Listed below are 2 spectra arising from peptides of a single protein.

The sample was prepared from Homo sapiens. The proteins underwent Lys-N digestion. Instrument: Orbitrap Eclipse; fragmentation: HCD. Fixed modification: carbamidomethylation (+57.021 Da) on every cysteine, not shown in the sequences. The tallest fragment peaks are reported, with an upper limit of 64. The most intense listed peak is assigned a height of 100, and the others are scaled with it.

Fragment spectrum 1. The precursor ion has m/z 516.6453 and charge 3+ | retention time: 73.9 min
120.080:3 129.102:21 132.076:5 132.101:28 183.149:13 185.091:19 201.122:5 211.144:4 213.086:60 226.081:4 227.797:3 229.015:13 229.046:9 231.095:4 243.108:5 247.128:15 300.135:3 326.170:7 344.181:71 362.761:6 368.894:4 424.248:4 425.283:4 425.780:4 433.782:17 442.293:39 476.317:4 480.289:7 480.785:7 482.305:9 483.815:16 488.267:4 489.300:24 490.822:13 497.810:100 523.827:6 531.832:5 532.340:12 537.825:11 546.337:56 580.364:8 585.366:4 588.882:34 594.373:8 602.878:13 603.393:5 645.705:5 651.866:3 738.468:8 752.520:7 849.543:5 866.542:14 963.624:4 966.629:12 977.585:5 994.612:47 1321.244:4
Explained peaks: 132.101 [y1]; 247.128 [y2]; 344.181 [y3]; 433.782 [b7²⁺]; 994.612 [b8]; 497.810 [b8²⁺]; 546.337 [b9²⁺]; 602.878 [b10²⁺]; 326.170 [y3-H2O]; 120.080 [b2-H2O²⁺]; 977.585 [b8-NH3]; 489.300 [b8-NH3²⁺]; 537.825 [b9-NH3²⁺]; 183.149 [internal-PL-CO]; 185.091 [internal-PD-CO]; 211.144 [internal-PL]; 213.086 [internal-PD]; 243.108 [internal-NQ]
Top hit: KQLRLINQPLPDL - near certain, 99%

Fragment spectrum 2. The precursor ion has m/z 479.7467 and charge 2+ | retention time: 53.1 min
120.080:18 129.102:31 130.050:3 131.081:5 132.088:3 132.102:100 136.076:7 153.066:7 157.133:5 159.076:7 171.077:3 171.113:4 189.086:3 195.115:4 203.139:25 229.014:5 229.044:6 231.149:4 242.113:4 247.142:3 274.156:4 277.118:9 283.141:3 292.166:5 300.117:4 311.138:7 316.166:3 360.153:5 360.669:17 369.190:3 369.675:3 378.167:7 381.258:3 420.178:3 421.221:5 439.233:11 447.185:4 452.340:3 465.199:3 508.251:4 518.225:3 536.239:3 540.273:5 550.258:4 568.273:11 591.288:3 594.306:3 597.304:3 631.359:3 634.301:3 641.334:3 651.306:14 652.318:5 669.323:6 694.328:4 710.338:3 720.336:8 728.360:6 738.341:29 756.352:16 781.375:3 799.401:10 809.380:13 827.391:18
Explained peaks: 132.102 [y1]; 203.139 [y2]; 292.166 [b2]; 439.233 [b3]; 568.273 [b4]; 669.323 [b5]; 756.352 [b6]; 827.391 [b7]; 274.156 [b2-H2O]; 421.221 [b3-H2O]; 651.306 [b5-H2O]; 738.341 [b6-H2O]; 369.675 [b6-H2O²⁺]; 809.380 [b7-H2O]; 728.360 [a6]; 799.401 [a7]; 131.081 [internal-SA-CO]; 159.076 [internal-SA]; 171.077 [internal-TS-H2O]; 189.086 [internal-TS]; 277.118 [internal-FE]; 283.141 [internal-YF-CO]; 311.138 [internal-YF]; 360.153 [internal-FET-H2O]; 378.167 [internal-FET]; 465.199 [internal-FETS]; 120.080 [imm(F)]; 136.076 [imm(Y)]
Top hit: KYFETSAL - near certain, 99%

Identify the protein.
Microtubule-associated protein 2 (MAP2, P11137).